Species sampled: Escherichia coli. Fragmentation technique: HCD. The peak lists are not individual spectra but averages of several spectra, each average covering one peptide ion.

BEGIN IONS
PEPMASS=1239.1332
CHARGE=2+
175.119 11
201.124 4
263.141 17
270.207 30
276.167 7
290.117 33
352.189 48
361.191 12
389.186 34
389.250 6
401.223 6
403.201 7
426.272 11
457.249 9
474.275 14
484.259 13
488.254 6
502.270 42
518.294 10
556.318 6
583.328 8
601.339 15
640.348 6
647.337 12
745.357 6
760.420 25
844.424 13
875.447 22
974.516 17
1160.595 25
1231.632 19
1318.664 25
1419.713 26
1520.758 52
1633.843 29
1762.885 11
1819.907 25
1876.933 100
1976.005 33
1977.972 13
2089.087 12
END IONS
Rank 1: TGMVLVGGEITTSAWVDIEEITR
ID confidence: 0.99
Modifications: none; Chemical formula: C108H177N27O37S; Calculated mass: 2476.2519 Da; Matched intensity: 79%; Backbone bonds with an ion: 20 of 22; Protein match: S-adenosylmethionine synthase (metK, P0A817); Residues: 48-70; Organism: Escherichia coli; Stretches of unproven order: T1-M3
Assignments:
ion	m/z
y1	175.119
y2	276.167
y3	389.250
y4	518.294
y5	647.337
y6	760.420
y7	875.447
y8	974.516
y9	1160.595
y10	1231.632
y11	1318.664
y12	1419.713
y13	1520.758
y14	1633.843
y15	1762.885
y16	1819.907
y17	1876.933
y18	1976.005
b3	290.117
b4	389.186
b5	502.270
b6	601.339
b9	844.424
b5-H2O	484.259
b6-H2O	583.328
b7-H2O	640.348
a4	361.191
a5	474.275
internal GMVL	401.223